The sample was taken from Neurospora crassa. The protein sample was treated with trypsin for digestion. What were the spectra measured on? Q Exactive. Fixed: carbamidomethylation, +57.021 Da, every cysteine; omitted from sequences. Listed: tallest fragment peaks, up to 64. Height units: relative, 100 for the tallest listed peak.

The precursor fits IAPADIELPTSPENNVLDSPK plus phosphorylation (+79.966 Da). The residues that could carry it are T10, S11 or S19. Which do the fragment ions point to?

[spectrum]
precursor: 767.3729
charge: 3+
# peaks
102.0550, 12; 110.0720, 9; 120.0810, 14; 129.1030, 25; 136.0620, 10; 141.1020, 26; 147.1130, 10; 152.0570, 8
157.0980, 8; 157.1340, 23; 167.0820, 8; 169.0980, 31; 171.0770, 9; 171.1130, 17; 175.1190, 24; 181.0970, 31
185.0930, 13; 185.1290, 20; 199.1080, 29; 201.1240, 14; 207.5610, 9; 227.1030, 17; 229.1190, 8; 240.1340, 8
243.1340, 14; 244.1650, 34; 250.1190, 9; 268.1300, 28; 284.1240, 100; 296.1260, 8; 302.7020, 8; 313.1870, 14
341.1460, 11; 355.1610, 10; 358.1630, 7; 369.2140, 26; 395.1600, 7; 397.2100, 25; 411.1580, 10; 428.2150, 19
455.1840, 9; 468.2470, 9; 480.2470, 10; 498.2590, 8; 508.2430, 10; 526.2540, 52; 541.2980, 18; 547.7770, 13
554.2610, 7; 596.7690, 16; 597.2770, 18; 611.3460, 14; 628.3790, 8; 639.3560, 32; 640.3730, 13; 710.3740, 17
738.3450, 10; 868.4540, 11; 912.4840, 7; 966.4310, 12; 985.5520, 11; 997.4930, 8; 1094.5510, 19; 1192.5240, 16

The modification must be on S19, not on S11, to fit y10^2 at 596.7690, y8 at 966.4310 and y10 at 1192.5240. With the modification on S19 there is a fit to y10^2 at 596.7690, y8 at 966.4310 and y10 at 1192.5240; with it on T10 there is not. Result: site S19, IAPADIELPTSPENNVLDS(+79.97)PK.

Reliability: very strong
Fragment ions: E immonium 102.06, y1-18 129.10, y1 147.11, y3-98^2 157.10, a2 157.13, b2 185.13, int APA 240.13, y2 244.17, int PAD 284.12, y3-98 313.19, int PEN 341.15, int APAD 355.16, int DIE 358.16, int PADI 397.21, y4-98 428.22, b5 468.25, int PADIE 526.25, y5-98 541.30, y10-98^2 547.78, int PENNV 554.26, y10^2 596.77, y6-98 640.37, b7 710.37, y6 738.35, y8-98 868.45, y8 966.43, y9-98 997.49, y10-98 1094.55, y10 1192.52